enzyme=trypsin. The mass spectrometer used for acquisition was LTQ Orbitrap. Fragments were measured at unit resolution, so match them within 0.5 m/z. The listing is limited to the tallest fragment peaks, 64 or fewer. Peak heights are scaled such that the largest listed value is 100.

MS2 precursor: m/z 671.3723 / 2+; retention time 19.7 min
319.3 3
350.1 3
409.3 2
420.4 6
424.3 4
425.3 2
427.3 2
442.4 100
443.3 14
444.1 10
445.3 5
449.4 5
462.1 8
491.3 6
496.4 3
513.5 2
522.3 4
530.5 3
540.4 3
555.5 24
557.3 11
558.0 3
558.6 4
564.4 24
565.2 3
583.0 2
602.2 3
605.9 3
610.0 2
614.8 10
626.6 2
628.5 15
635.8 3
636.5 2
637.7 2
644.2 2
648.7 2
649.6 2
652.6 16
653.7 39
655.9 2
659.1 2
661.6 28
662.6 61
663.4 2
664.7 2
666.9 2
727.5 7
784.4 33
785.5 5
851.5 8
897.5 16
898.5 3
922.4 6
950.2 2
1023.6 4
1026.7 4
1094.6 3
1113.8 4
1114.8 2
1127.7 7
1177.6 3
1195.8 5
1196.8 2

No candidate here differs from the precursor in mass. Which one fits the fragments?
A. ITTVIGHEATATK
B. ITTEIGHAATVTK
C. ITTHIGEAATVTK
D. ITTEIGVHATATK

Pick D, ITTEIGVHATATK.

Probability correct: 0.99
Peak annotations:
prec-H2O++ 662.6
y8 784.4
y11-H2O++ 555.5
y11++ 564.4
y9 897.5
y6 628.5
y12++ 614.8
b8 851.5
y7 727.5
y11 1127.7
y4 420.4
b9 922.4
y5 491.3
b12 1195.8
b4 445.3
y8 iso1 785.5
y9++ 449.4
b10 1023.6
y10 1026.7
b11 1094.6
b12-H2O 1177.6
b5-H2O 540.4
y3 319.3
y9 iso1 898.5
b4-H2O 427.3
b12 iso1 1196.8